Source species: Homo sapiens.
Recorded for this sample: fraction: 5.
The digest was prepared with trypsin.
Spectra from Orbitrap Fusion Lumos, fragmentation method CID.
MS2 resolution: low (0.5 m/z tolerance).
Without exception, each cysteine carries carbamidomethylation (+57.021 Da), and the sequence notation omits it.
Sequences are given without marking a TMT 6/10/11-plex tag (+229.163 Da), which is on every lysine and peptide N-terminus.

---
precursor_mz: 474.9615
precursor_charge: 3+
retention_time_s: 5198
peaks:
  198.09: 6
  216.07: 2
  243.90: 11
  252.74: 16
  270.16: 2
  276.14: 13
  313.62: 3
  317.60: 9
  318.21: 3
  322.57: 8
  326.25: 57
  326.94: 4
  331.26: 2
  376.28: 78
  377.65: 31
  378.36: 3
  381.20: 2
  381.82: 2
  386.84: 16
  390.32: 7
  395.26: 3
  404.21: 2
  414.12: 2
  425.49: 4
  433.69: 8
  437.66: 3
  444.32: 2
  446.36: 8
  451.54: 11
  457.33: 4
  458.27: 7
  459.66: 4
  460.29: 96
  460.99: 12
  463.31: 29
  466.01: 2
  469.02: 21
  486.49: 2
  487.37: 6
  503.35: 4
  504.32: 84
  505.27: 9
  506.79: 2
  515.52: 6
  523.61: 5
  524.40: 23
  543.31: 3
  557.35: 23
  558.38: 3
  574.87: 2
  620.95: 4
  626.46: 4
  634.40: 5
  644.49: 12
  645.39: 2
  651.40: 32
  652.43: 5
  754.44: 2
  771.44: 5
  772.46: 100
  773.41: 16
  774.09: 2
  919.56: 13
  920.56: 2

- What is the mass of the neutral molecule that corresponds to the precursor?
  Neutral mass = 3 × (m/z − 1.00728) = 1421.863 Da.

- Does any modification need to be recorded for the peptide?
  Modifications to report: none.

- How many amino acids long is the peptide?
  It contains 8 residues.

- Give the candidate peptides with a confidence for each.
    LTLSQFQK | 0.99

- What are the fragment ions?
  b5 (772.46), b6^2+ (460.29), y2 (504.32), y1 (376.28), y3^2+ (326.25), y3 (651.40), b5-18^2+ (377.65), b3 (557.35), b7^2+ (524.40), p-18^3+ (469.02), y2^2+ (252.74), b5 13C (773.41), b5^2+ (386.84), b6 (919.56), b4 (644.49), b6-18^2+ (451.54), y2 13C (505.27), b4^2+ (322.57), y5^2+ (433.69), y4^2+ (390.32), y3-17 (634.40), y3 13C (652.43), b3 13C (558.38), b2 (444.32), b5-18 (754.44), b6 13C (920.56), b4 13C (645.39)